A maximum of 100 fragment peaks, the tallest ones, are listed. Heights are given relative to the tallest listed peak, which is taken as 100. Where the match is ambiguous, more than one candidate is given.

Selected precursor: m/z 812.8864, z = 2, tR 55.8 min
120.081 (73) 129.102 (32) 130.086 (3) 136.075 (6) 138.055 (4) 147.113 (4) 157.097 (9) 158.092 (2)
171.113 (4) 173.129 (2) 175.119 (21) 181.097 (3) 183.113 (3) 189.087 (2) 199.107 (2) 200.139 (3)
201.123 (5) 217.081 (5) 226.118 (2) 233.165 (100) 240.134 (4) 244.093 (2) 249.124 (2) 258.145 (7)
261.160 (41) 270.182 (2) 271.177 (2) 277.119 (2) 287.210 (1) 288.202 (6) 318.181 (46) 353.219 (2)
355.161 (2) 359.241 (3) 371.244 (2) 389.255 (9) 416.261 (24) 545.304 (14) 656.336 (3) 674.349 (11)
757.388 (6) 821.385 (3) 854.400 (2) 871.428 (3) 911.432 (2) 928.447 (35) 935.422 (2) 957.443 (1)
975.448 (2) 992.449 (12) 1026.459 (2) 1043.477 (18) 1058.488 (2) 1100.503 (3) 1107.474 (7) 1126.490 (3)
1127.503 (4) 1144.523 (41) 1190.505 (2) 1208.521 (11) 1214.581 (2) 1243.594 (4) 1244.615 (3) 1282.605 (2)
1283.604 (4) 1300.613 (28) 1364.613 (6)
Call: FIGVTDGNM[Oxidation]EEGALR, confident
Elemental formula: C68H109N19O25S | Calculated monoisotopic mass: 1623.7563 Da | Error: +1.2 ppm | Explained intensity: 88% | Bond coverage: 13 of 14 | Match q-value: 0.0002 | Organism: Treponema denticola
Fragment assignments:
a2 233.165
imm. F 120.081
b3 318.181
b2 261.160
y11-CH4SO 1144.523
y9-CH4SO 928.447
int GV-CO 129.102
y13-CH4SO 1300.613
y4 416.261
y1 175.119
y10-CH4SO 1043.477
y5 545.304
y9 992.449
y11 1208.521
y6 674.349
int GV 157.097
y10 1107.474
int GVT 258.145
y2 288.202
y7-CH4SO 757.388
y13 1364.613
int TD 217.081
int VT 201.123
int IG 171.113
int GVT-H2O 240.134
y12-CH4SO 1243.594
y8-CH4SO 871.428
y7 821.385
y3 359.241
y6-H2O 656.336
int VT-H2O 183.113
int IGV 270.182
y2-NH3 271.177
int TD-CO 189.087
int VT-CO 173.129
y8 935.422
y1-NH3 158.092
y11-H2O 1190.505

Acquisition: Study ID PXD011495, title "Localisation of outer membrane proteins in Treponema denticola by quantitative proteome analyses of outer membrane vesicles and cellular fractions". Biological source: Treponema denticola ATCC 35405. Proteins were digested with trypsin. Acquisition instrument: Q Exactive.